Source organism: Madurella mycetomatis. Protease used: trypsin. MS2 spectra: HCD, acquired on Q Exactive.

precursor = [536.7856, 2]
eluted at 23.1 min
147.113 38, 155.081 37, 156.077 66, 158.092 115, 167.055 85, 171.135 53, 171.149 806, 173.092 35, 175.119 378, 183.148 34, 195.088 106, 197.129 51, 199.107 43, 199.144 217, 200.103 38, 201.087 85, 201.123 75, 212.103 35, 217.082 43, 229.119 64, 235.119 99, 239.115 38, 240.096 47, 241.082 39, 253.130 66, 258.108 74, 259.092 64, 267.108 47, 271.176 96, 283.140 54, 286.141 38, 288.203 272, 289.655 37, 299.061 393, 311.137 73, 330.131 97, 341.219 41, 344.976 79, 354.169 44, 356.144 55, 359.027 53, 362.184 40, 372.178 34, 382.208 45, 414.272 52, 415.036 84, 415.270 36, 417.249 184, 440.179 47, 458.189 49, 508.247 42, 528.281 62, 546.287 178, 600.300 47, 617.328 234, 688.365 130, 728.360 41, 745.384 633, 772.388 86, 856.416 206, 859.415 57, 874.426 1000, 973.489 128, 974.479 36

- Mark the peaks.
  175.119 y1 +R, 288.203 y2 +L, 417.249 y3 +E, 546.287 y4 +E, 617.328 y5 +A, 688.365 y6 +A, 745.384 y7 +G, 874.426 y8 +E, 973.489 y9 +V, 199.144 b2 +VV, 158.092 y1-NH3, 271.176 y2-NH3, 600.300 y5-NH3, 728.360 y7-NH3, 856.416 y8-H2O, 171.149 a2, 528.281 prec-NH3++, 173.092 internal-AE-CO, 200.103 internal-GAA, 201.087 internal-AE, 201.123 internal-VE-CO, 229.119 internal-VE, 240.096 internal-EGA-H2O, 241.082 internal-EE-H2O, 258.108 internal-EGA, 259.092 internal-EE, 286.141 internal-VEG, 330.131 internal-AEE, 354.169 internal-EEL-H2O, 372.178 internal-EEL

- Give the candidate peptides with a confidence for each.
  VVEGAAEELR, 0.99

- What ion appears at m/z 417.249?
  The peak at m/z 417.249 belongs to y3, i.e. the last 3 residues (ELR), charge 1+.

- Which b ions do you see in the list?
  b2.

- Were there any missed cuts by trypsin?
  The peptide contains none.

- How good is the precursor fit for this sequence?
  Computed m/z 536.7853, giving +0.6 ppm error.